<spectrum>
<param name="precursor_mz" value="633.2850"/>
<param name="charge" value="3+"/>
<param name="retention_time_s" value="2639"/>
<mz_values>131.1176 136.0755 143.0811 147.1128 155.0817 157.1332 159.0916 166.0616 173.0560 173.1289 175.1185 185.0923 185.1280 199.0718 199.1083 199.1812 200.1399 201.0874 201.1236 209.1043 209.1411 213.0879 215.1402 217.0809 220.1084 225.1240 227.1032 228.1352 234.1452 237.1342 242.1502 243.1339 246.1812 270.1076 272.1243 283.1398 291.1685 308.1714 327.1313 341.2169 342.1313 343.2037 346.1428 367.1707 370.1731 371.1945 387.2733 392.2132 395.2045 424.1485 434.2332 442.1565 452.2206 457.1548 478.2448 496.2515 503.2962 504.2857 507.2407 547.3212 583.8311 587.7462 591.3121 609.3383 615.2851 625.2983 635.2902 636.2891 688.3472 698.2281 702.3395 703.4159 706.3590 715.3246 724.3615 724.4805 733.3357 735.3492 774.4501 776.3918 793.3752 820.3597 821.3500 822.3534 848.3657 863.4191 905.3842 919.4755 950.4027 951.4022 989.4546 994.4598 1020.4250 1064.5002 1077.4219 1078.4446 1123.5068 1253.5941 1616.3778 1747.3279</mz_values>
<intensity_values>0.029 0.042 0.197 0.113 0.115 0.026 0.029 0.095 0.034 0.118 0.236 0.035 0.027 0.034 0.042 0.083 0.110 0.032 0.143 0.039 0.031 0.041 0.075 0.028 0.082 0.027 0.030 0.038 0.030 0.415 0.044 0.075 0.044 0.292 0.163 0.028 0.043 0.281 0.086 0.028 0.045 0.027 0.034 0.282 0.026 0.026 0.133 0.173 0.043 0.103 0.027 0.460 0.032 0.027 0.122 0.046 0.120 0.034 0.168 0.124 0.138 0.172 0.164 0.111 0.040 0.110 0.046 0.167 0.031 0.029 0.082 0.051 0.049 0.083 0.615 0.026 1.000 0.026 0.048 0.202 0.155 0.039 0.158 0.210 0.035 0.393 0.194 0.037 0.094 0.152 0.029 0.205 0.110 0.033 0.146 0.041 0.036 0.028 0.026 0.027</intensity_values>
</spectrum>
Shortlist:
- VHASTLDPGDGDPEDTGSK (99%)
Elemental formula: C77H120N22O34
Theoretical neutral mass: 1896.8337 Da
Intensity explained: 54%
Protein: Vacuolar fusion protein MON1 homolog B (Mon1b, Q8BMQ8)
Residues: 34-52
Taxon: Mus musculus
Measured neutral mass: 1896.833 Da
Order not fixed by the main ion series: V1-H2, G9-D10
Annotated peaks:
- y1+, 147.1128
- y2+, 234.1452
- y3+, 291.1685
- y4+, 392.2132
- y5+, 507.2407
- y6+, 636.2891
- y7+, 733.3357
- y7++, 367.1707
- y8+, 848.3657
- y9+, 905.3842
- y11+, 1077.4219
- y12++, 587.7462
- b2+, 237.1342
- b3+, 308.1714
- b4+, 395.2045
- b5+, 496.2515
- b6+, 609.3383
- b7+, 724.3615
- y7-H2O+, 715.3246
- y17-H2O++, 822.3534
- b5-H2O+, 478.2448
- b7-H2O+, 706.3590
- a2+, 209.1411
- internal-PG, 155.0817
- internal-GD, 173.0560
- internal-DP-CO, 185.0923
- internal-DT-H2O, 199.0718
- internal-PE-CO, 199.1083
- internal-HA, 209.1043
- internal-DP, 213.0879
- internal-TL, 215.1402
- internal-DT, 217.0809
- internal-PE, 227.1032
- internal-DPG, 270.1076
- internal-PGDG, 327.1313
- internal-DPE, 342.1313
- internal-PGDGD, 442.1565
- internal-DPED, 457.1548

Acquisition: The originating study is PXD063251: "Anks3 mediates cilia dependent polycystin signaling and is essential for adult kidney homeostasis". The sample was taken from Mus musculus. Recorded for this sample: strain: Pkd1 flox/flox; Pax8rtTA; TetOCre; material: primary kidney cell culture; extract: anti-Anks3 immunoprecipitate, 75 kDa gel band. Protein cleavage by trypsin. Instrument | Q Exactive Plus.